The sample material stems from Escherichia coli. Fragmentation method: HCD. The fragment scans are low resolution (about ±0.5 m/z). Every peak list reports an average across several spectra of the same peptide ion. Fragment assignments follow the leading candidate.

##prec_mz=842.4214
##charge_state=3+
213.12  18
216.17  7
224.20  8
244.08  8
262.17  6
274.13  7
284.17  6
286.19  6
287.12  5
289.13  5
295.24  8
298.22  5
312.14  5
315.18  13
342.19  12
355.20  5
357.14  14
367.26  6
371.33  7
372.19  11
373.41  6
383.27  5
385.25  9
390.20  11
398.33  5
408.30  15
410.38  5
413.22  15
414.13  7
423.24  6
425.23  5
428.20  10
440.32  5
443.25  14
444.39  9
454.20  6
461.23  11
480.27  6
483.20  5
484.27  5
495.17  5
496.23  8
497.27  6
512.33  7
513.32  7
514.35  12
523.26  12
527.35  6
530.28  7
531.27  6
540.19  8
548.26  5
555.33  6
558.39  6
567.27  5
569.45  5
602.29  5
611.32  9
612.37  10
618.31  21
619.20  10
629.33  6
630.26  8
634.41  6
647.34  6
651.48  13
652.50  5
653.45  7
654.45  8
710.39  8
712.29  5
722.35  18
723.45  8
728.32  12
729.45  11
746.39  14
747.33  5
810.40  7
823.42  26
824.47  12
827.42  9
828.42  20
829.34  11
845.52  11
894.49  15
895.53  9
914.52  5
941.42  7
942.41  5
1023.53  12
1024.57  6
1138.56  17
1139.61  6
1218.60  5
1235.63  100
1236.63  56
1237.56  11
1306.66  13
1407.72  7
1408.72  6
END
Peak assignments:
262.17 y5^2
372.19 b4-H2O
390.20 b4
408.30 y4
443.25 b5-H2O
461.23 b5
512.33 y10^2
523.26 y5
530.28 b6-H2O
548.26 b6
618.31 y12^2
629.33 b7-H2O
630.26 b7-NH3
647.34 b7
651.48 y6
652.50 y6 isotope
722.35 y7
723.45 y7 isotope
728.32 b8-H2O
746.39 b8
747.33 b8 isotope
823.42 y8
824.47 y8 isotope
827.42 b9-H2O
828.42 b9-NH3
829.34 b9-NH3 isotope
845.52 b9
894.49 y9
895.53 y9 isotope
1023.53 y10
1024.57 y10 isotope
1138.56 y11
1139.61 y11 isotope
1218.60 y12-NH3
1235.63 y12
1236.63 y12 isotope
1306.66 y13
1407.72 y14
1408.72 y14 isotope
Ranking: {"SSNTASVVVLC(cam)TAPDEATAQDL(+6)AAK": "99%"}
Mods: carbamidomethylation on C11 and a heavy SILAC label on L22
Calculated monoisotopic mass: 2524.2422 Da
Share of listed intensity explained: 55%
Protein: Divalent-cation tolerance protein CutA (cutA, P69488)
Taxon: Escherichia coli
Order taken from the database: S1-T4, L10-C11, L22-K25